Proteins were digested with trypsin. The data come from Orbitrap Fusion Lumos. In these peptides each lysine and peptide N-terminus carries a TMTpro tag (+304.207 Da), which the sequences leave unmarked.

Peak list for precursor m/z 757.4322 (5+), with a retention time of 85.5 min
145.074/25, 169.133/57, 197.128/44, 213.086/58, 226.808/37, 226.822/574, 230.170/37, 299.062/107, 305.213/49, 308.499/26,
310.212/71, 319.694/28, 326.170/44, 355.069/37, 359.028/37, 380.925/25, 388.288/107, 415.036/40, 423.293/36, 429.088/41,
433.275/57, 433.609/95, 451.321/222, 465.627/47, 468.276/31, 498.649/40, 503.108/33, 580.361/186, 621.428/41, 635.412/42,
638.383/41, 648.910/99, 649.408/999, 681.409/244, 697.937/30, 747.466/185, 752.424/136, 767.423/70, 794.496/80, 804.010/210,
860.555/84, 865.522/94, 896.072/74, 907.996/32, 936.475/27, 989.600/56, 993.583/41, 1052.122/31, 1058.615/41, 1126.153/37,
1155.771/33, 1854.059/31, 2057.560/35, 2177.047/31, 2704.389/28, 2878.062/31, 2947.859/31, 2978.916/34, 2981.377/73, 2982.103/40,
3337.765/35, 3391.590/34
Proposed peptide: YGLNIKPVILAADGSEPDLSQQALTEK, almost certain
Modifications: only the fixed ones; Monoisotopic mass: 3782.1287 Da; Precursor mass error: -1.1 ppm; Matched intensity: 60%; Cleavages seen: 17 of 26; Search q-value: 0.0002; Order not shown by the fragments: G2-L3, A12-E16, P17-Q21
Matched peaks:
451.321 → y(1)+
580.361 → y(2)+
681.409 → y(3)+
794.496 → y(4)+
433.275 → y(5)++
993.583 → y(6)+
767.423 → y(11)++
468.276 → b(1)+
638.383 → b(3)+
752.424 → b(4)+
865.522 → b(5)+
649.408 → b(6)++
697.937 → b(7)++
747.466 → b(8)++
804.010 → b(9)++
860.555 → b(10)++
896.072 → b(11)++
1052.122 → b(15)-H2O++
169.133 → PV-CO internal
197.128 → PV internal
213.086 → PD internal
310.212 → PVI internal
326.170 → PDL internal
423.293 → PVIL internal
305.213 → whole tag